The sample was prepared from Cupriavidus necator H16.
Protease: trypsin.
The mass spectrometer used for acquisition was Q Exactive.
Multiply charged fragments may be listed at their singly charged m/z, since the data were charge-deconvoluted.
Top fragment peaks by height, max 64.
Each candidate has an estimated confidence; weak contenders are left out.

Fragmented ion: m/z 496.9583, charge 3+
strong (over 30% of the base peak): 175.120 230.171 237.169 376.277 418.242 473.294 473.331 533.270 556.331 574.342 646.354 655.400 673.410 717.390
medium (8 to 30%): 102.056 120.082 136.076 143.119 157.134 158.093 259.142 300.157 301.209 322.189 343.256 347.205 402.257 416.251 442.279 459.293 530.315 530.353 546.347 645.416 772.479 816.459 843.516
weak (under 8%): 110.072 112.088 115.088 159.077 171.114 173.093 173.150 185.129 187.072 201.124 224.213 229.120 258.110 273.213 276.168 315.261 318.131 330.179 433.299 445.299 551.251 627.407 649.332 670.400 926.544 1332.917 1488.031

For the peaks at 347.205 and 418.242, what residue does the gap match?
For a gap of 71.037, the match is alanine (A), with residue mass 71.037.

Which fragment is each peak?
mz,ion
175.120,y1 +R
276.168,y2 +T
347.205,y3 +A
418.242,y4 +A
533.270,y5 +D
646.354,y6 +I
717.390,y7 +A
816.459,y8 +V
301.209,b1 +[TMT6plex]-A
402.257,b2 +T
473.294,b3 +A
574.342,b4 +T
673.410,b5 +V
772.479,b6 +V
843.516,b7 +A
158.093,y1-NH3
259.142,y2-NH3
330.179,y3-NH3
556.331,b4-H2O
655.400,b5-H2O
273.213,a1
445.299,a3
546.347,a4
645.416,a5
143.119,VA-CO internal
157.134,AI-CO internal
159.077,DA-CO internal
171.114,VA internal
173.093,TA internal
185.129,AI internal
187.072,DA internal
201.124,TV internal
229.120,ID internal
258.110,DAA internal
300.157,AID internal
112.088,Imm-R-NH3
230.171,tag ion

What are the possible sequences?
  [TMT6plex]-ATATVVAIDAATR	almost certain

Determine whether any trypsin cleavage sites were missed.
There are none.

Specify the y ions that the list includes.
y1, y2, y3, y4, y5, y6, y7 and y8.